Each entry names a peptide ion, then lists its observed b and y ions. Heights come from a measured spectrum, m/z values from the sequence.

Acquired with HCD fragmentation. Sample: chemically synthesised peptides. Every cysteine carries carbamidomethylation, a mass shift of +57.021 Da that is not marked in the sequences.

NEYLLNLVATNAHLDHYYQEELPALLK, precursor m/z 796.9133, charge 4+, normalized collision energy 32
[147.113,16] <y1>
[244.093,100] <b2>
[260.197,16] <y2>
[373.281,10] <y3>
[407.156,99] <b3>
[444.318,3] <y4>
[520.240,18] <b4>
[520.803,2] <y9++>
[541.371,66] <y5>
[602.335,2] <y10++>
[633.324,5] <b5>
[654.455,13] <y6>
[661.330,2] <b17+++>
[685.350,2] <y17+++>
[719.032,2] <y18+++>
[742.711,7] <y19+++>
[747.367,4] <b6>
[752.396,3] <y12++>
[758.371,1] <b19+++>
[775.734,9] <y20+++>
[783.497,11] <y7>
[809.909,3] <y13++>
[813.429,9] <y21+++>
[844.399,4] <b21+++>
[851.443,5] <y22+++>
[866.451,4] <y14++>
[889.138,4] <y23+++>
[912.540,14] <y8>
[926.832,2] <y24+++>
[934.981,11] <y15++>
[970.499,9] <y16++>
[1027.521,10] <y17++>
[1040.599,11] <y9>
[1078.045,23] <y18++>
[1113.563,61] <y19++>
[1163.097,43] <y20++>
[1203.662,14] <y10>
[1219.639,14] <y21++>
[1276.661,15] <y22++>
[1333.203,5] <y23++>
[1366.725,5] <y11>
[1503.784,5] <y12>
[1618.811,5] <y13>
[1731.895,3] <y14>
[1868.954,1] <y15>

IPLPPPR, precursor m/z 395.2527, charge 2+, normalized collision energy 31
[175.119,3] <y1>
[211.144,34] <b2>
[233.642,50] <y4++>
[272.172,3] <y2>
[290.184,2] <y5++>
[324.228,3] <b3>
[338.711,5] <y6++>
[369.224,13] <y3>
[466.277,100] <y4>
[579.361,20] <y5>
[676.414,15] <y6>

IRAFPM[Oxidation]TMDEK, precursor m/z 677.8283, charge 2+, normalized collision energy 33
[147.113,94] <y1>
[270.192,9] <b2>
[276.155,100] <y2>
[293.179,6] <b5++>
[341.230,5] <b3>
[366.697,6] <b6++>
[391.182,34] <y3>
[417.221,4] <b7++>
[488.298,52] <b4>
[522.223,15] <y4>
[623.271,16] <y5>
[732.386,19] <b6>
[833.434,18] <b7>
[867.359,20] <y7>
[964.474,15] <b8>
[1079.501,49] <b9>
[1208.544,19] <b10>

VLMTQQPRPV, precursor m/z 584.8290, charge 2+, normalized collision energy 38
[213.160,47] <b2>
[215.139,19] <y2>
[344.200,2] <b3>
[371.240,6] <y3>
[445.248,2] <b4>
[468.293,69] <y4>
[596.352,26] <y5>
[724.410,34] <y6>
[825.458,77] <y7>
[956.498,100] <y8>
[1051.572,1] <b9>
[1069.582,13] <y9>